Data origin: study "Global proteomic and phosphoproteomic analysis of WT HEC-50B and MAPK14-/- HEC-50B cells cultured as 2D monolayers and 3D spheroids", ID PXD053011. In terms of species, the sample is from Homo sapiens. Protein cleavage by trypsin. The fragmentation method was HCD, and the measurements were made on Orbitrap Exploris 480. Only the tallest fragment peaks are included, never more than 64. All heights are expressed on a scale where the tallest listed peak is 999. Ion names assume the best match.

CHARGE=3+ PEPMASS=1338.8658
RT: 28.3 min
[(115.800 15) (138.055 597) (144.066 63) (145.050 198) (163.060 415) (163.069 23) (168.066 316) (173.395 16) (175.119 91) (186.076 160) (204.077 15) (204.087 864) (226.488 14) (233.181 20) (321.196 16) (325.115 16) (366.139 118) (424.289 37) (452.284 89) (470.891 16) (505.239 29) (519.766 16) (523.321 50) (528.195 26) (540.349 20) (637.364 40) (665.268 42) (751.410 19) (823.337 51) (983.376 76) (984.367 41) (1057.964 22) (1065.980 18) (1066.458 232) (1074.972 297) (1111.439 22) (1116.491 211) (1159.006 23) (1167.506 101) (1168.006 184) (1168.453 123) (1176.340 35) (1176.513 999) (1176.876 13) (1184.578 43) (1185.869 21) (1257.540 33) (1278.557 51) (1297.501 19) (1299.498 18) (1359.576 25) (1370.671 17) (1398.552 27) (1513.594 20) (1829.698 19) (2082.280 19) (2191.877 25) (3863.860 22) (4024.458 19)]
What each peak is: 175.119 is y1, 505.239 is y4, 665.268 is y5, 823.337 is y7, 983.376 is y8, 1111.439 is y9, 1168.453 is y10, 1297.501 is y11, 1398.552 is y12, 452.284 is b1, 523.321 is b2, 637.364 is b3, 751.410 is b4, 424.289 is a1, 138.055 is ox HexNAc fragment, 144.066 is ox HexNAc fragment, 168.066 is ox HexNAc-2H2O, 186.076 is ox HexNAc-H2O, 204.087 is ox HexNAc, 366.139 is ox HexHexNAc, 528.195 is ox Hex2HexNAc, 1074.972 is Y0(2+), 1176.513 is Y1(2+)
Proposed peptide: [TMTpro]-FAN[Glycan:HexNAc2Hex9]NTEGQC[Carbamidomethyl]GTC[Carbamidomethyl]TNDR picked at isotope +1
Match probability: 90%
Runners-up: none in contention
Modifications: a TMTpro tag on the N-terminus, an N-glycan of composition HexNAc2Hex9 on N3, carbamidomethylation on C9 and carbamidomethylation on C12; Matched intensity: 67%; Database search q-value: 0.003; Protein match: Mucin-5AC (MUC5AC, P98088); Location: 5055-5070; Taxon: Homo sapiens; Precursor neutral mass: 4013.576 Da (M+1 peak); Stretches of unproven order: G10-T11, T13-D15